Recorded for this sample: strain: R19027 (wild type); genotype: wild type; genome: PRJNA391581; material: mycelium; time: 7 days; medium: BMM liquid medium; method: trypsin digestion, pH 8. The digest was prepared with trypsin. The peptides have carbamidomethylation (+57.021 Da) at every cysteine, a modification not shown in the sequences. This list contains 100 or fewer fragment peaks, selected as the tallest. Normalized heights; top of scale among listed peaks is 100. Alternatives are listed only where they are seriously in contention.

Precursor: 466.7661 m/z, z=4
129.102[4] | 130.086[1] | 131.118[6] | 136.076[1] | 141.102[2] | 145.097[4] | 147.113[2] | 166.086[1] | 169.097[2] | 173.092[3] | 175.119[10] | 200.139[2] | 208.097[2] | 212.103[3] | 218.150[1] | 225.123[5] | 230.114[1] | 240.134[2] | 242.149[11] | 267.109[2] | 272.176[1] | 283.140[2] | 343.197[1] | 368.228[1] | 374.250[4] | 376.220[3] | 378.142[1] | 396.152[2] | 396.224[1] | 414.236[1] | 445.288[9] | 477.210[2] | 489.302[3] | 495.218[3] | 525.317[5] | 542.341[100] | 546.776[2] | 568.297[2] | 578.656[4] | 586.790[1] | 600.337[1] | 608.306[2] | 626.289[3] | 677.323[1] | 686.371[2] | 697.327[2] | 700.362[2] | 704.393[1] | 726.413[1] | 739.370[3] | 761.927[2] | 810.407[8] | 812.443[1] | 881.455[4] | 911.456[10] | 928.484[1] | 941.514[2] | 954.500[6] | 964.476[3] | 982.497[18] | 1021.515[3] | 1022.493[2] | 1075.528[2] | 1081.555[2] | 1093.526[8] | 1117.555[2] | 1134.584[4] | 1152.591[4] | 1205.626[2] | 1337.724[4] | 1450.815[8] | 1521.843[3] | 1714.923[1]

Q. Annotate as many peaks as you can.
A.
ion	m/z
PA-CO internal	141.102
TA-CO internal	145.097
PA internal	169.097
TA internal	173.092
y1	175.119
AK internal	200.139
PN internal	212.103
b2-NH3	225.123
QT internal	230.114
PAA internal	240.134
b2	242.149
PNA internal	283.140
b3	343.197
PAAK internal	368.228
y3	374.250
b4-H2O	396.224
b4	414.236
y4	445.288
y5-NH3	525.317
y5	542.341
b10-NH3++	568.297
b8	941.514
b10-H2O	1134.584
b10	1152.591
b11-H2O	1205.626
y12	1337.724
y13	1450.815
y14	1521.843

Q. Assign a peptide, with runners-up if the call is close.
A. IQTALEREPNAVPAAKR
Probability correct: 0.99
Could also be: none

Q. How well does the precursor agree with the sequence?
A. A theoretical m/z of 466.7654 puts the error at +1.4 ppm.

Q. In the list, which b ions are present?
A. b2, b3, b4, b8 and b10.

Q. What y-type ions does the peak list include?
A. y1, y3, y4, y5, y12, y13 and y14.